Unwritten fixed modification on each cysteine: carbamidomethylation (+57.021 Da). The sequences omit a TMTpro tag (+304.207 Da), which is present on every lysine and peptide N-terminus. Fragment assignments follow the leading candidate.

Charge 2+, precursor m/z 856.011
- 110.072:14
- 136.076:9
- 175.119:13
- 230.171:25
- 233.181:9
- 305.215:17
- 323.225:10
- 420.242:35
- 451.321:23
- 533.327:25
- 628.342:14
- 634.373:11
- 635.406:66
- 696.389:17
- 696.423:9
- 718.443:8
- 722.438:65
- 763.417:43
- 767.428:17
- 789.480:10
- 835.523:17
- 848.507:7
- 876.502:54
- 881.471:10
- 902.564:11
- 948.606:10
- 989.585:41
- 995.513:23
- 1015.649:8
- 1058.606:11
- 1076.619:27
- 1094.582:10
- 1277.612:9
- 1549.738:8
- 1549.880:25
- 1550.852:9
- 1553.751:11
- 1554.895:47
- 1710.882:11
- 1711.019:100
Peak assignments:
y1 +K 451.321
y3 +PS 635.406
y4 +S 722.438
y5 +I 835.523
y6 +L 948.606
b1 +D 420.242
b2 +L 533.327
b3 +T 634.373
b4 +E 763.417
b5 +L 876.502
b6 +I 989.585
b7 +S 1076.619
b7-H2O 1058.606
a5 848.507
precursor 1711.019
tag ion 305.215
Peptide candidates:
#1 DLTELISPSK (very high)
PTMs: only the fixed ones
Calculated monoisotopic mass: 1710.0060 Da
Intensity explained: 62%
Cleavages seen: 8 of 9
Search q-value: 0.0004
Protein's organism: Python bivittatus
Neutral mass: 1710.007 Da

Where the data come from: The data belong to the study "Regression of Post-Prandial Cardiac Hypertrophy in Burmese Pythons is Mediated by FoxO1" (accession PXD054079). Sample source (organism): Python bivittatus. Conditions of this sample: material: heart ventricle tissue; mixed: pooled feeding timepoints (TMT multiplex). Protease: trypsin. The instrument in this experiment was Q Exactive HF-X. Fragment peaks have been charge-reduced to 1+ wherever their charge could be determined.